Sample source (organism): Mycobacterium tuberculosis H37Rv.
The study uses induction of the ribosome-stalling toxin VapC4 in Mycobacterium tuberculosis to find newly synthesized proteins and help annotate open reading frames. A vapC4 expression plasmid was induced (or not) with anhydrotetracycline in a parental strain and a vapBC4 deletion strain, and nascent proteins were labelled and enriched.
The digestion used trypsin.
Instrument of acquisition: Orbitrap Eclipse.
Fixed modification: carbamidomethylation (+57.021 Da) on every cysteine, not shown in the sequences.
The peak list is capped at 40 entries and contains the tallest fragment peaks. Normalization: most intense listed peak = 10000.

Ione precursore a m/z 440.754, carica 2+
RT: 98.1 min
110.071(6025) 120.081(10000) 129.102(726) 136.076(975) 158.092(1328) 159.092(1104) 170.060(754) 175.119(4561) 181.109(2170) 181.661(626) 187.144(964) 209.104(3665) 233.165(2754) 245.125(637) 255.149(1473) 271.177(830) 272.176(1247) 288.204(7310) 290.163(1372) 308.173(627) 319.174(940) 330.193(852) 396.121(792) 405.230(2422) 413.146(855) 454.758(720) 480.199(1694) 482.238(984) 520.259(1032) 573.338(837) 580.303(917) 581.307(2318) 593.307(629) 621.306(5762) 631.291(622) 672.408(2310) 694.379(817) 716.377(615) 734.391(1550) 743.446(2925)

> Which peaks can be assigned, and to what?
288.204 y2 | 110.071 immonium H | 175.119 y1 | 209.104 b2 | 743.446 y7 | 672.408 y6 | 181.109 a2 | 290.163 b3-18 | 158.092 y1-17 | 573.338 y5 | 271.177 y2-17 | 593.307 b6 | 308.173 b3

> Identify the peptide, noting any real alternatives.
{"HAVAVDLR": 0.99}
Looks chimeric with: FLTDMVR (2+), giving 405.230 y3 | 520.259 y4 | 621.306 y5 | 734.391 y6